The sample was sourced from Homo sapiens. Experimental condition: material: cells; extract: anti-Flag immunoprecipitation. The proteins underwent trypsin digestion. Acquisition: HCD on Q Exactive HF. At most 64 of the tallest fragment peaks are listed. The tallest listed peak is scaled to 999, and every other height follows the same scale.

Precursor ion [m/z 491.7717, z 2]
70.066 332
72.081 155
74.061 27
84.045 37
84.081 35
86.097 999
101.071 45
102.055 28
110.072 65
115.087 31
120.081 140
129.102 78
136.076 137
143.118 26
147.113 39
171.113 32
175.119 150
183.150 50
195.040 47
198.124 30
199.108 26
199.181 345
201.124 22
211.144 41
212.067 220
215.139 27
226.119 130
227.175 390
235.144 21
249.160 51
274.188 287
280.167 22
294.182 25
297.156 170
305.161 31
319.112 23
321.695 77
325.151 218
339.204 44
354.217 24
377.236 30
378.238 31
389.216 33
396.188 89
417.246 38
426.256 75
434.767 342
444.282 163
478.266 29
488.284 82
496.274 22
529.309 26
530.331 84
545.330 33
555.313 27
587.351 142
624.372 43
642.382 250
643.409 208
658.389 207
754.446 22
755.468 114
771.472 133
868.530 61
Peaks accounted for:
- 175.119: y(1)+ +R
- 274.188: y(2)+ +V
- 389.216: y(3)+ +D
- 488.284: y(4)+ +V
- 587.351: y(5)+ +V
- 294.182: y(5)++
- 658.389: y(6)+ +A
- 771.472: y(7)+ +L
- 212.067: b(2)+ +ND[Dehydrated]
- 325.151: b(3)+ +L
- 396.188: b(4)+ +A
- 754.446: y(7)-NH3+
- 377.236: y(7)-H2O++
- 195.040: b(2)-NH3+
- 297.156: a(3)+
- 143.118: AV-CO internal
- 171.113: AV internal
- 72.081: immonium V
- 86.097: immonium L/I
Possible identities:
  ND[Dehydrated]LAVVDVR: 0.90
Elemental formula: C42H71N13O14
Monoisotopic mass: 981.5243 Da
Mass error: +4.6 ppm
Matched intensity: 44%
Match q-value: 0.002
Protein: Nucleolin (NCL, P19338)
Taxon: Homo sapiens
Measured neutral mass: 981.529 Da
Stretches of unproven order: N1-D2